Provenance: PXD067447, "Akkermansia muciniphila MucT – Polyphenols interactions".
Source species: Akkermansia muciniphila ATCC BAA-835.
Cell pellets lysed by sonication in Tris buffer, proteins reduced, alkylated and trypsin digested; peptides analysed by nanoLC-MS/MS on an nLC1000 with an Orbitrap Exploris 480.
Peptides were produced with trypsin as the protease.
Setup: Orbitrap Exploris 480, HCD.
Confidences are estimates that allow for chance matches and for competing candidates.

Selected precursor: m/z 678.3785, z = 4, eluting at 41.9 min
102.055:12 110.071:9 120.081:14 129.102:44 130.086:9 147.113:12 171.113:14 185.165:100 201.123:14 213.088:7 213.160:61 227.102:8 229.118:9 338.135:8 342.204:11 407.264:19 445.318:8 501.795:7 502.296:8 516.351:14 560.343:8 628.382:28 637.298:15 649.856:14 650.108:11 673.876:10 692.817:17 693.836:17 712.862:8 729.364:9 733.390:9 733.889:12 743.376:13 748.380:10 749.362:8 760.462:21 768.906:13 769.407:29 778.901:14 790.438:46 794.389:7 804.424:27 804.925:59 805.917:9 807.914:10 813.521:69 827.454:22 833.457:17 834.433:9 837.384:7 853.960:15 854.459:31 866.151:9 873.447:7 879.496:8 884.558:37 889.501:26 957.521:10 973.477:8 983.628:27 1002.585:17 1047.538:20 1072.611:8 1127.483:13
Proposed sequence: LVEPEMMERIEKEIVAPTVAGLKK 0.90
Calculated mass: 2709.4809 Da; Cleavages seen: 10 of 23; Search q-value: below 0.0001; From protein: Phosphoribosylamine--glycine ligase (purD, B2UN65); Residues: 233-256; Neutral mass: 2709.485 Da; Residues whose order the peaks leave open: P4-K12, E13-I14, P17-V19, G21-K23
Matched peaks: 102.055: imm(E), 129.102: y1-H2O, 130.086: y1-NH3, 147.113: y1, 185.165: a2, 213.160: b2, 342.204: b3, 407.264: y8^2, 445.318: y4, 516.351: y5, 650.108: y23^4, 673.876: precursor-H2O^4, 743.376: b12^2, 790.438: y21^3, 813.521: y8, 833.457: y22^3, 884.558: y9, 983.628: y10
Probable co-eluting peptide: LGADTTKKHAEEALAAVLESIKEGVK/4 at m/z 677.88, with 171.113: b2, 560.343: y5, 760.462: y7, 889.501: y8, 1002.585: y9